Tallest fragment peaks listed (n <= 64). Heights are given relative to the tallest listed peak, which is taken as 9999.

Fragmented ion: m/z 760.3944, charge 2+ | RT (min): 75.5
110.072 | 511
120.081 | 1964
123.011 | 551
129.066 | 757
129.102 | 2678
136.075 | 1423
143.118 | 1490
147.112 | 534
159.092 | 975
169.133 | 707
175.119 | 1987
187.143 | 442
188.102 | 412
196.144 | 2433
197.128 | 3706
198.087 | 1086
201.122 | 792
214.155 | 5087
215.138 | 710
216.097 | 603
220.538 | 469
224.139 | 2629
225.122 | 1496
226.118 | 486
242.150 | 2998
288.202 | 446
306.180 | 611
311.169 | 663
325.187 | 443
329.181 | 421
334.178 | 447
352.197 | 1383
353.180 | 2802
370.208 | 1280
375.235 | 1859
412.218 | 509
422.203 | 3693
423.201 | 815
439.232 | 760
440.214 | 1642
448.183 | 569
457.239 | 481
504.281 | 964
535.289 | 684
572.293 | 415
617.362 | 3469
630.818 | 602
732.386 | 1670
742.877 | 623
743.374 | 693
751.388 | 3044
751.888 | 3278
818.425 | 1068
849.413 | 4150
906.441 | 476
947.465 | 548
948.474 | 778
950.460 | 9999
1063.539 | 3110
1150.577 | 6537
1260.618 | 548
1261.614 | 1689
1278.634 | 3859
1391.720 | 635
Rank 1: [Carbamidomethyl]-AISQILQESAM[Oxidation]QK
Confidence: likely, 65%
Runners-up: something else (unlikely, 35%)
Measured neutral mass: 1518.774 Da
Peak annotations:
mz,ion
129.066,b1
129.102,y1-H2O
147.112,y1
188.102,internal SQ-CO
198.087,internal SQ-H2O
201.122,internal IS
214.155,a2
216.097,internal SQ
224.139,b2-H2O
242.150,b2
311.169,b3-H2O
329.181,b3
422.203,y3
439.232,b4-H2O
440.214,b4-NH3
457.239,b4
630.818,y11-H2O 2+
751.388,precursor-H2O 2+
751.888,precursor-H2O 2+ M+1
950.460,y8
1063.539,y9
1260.618,y11-H2O
1261.614,y11-NH3
1278.634,y11
1391.720,y12

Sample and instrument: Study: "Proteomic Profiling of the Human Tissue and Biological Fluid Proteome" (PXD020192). Origin (species): Homo sapiens. Conditions of this sample: material: medulla oblongata; clinical group: normal. For digestion, trypsin was used. MS/MS on Q Exactive HF, fragmentation by HCD.